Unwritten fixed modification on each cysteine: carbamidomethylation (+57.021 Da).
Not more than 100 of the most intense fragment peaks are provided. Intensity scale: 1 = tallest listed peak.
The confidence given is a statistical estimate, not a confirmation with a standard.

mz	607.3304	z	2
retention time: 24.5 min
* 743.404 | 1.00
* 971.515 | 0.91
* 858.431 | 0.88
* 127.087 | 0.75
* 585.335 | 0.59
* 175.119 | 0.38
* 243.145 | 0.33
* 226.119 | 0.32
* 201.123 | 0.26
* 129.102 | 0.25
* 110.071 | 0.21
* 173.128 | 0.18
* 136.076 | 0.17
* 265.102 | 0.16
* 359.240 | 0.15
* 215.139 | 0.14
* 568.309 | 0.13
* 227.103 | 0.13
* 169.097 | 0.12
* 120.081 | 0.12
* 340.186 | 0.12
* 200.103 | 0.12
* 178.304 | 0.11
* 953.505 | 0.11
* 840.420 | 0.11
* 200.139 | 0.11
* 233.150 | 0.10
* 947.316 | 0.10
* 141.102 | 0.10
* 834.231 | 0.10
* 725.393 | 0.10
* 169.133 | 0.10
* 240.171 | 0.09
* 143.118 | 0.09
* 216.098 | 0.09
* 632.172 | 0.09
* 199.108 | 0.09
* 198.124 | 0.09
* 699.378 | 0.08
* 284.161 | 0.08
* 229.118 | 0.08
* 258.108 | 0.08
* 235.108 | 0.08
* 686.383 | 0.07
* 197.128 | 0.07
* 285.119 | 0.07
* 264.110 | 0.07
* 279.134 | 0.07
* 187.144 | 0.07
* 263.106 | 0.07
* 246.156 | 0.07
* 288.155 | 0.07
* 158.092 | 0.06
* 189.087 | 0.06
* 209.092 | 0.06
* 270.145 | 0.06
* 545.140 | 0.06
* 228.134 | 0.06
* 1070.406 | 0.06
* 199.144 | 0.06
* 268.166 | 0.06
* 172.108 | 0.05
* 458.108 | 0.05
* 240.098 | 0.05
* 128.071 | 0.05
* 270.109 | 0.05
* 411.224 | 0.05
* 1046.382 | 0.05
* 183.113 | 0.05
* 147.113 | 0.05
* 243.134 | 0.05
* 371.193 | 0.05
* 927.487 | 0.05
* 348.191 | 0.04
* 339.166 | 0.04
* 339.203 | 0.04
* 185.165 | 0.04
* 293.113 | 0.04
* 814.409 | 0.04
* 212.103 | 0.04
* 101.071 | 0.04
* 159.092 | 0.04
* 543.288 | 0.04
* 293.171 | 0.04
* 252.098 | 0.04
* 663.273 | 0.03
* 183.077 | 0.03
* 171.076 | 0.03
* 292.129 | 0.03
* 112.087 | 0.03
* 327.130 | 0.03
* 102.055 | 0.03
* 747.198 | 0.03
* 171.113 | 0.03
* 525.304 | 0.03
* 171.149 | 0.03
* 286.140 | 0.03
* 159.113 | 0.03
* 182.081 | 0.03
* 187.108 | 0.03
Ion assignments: {"102.06": "E immonium", "112.09": "R-NH3 immonium", "158.09": "y1-NH3", "171.11": "internal-TP-CO", "175.12": "y1", "199.11": "internal-TP", "201.12": "internal-LD-CO", "209.09": "internal-PE-H2O", "215.14": "internal-EL-CO", "226.12": "b2-NH3", "227.10": "internal-PE", "229.12": "internal-LD", "243.13": "internal-EL", "243.15": "b2", "246.16": "y2", "286.14": "internal-LDG", "293.17": "y5++", "339.20": "b3-NH3", "340.19": "internal-PEL", "359.24": "y3", "411.22": "internal-PELA", "568.31": "y5-NH3", "585.34": "y5", "686.38": "y6", "725.39": "y7-H2O", "743.40": "y7", "840.42": "y8-H2O", "858.43": "y8", "953.51": "y9-H2O", "971.52": "y9"}
ID: AK[Carbamyl]LDGTPELAR
Probability correct: 0.85
Not ruled out: [Carbamyl]-AKLDGTPELAR (confidence 0.05)
The site of the modification is ambiguous.
Chemical formula: C51H88N16O18 | Precursor mass error: -0.0 ppm | Matched intensity: 53% | Cleavages seen: 8 of 10 | Source protein: Isocitrate dehydrogenase [NADP] (O3P69_013028, A0AAW0TS96) | Measured neutral mass: 1212.646 Da | Stretches of unproven order: A1-K2, P7-E8

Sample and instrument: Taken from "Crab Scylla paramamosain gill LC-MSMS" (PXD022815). Sample origin: Scylla paramamosain. Label-free proteomics of mud crab gills to study responses to low (5 ppt) and high (33 ppt) salinity compared with 25 ppt control, after 6 hours and 10 days of exposure. Three individuals per group were sampled. The protease used was trypsin. Peptides were fragmented with HCD and the spectra were recorded on Orbitrap Fusion Lumos.